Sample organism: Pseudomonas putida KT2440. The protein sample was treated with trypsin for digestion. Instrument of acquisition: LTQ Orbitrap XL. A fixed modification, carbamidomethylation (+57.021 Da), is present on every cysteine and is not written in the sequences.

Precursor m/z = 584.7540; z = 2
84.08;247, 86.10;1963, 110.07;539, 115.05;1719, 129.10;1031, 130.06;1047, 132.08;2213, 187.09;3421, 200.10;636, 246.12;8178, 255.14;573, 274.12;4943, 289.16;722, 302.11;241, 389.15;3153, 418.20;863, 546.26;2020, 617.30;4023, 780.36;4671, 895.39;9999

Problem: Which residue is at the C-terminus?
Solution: Arginine, R.

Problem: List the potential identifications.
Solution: SWDYAQEGGR (0.99)

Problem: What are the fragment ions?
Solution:
115.05	internal GG
200.10	internal AQ
246.12	a2
274.12	b2
289.16	y3
302.11	internal WD
389.15	b3
418.20	y4
546.26	y5
617.30	y6
780.36	y7
895.39	y8

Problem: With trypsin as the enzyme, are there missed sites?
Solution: No missed sites.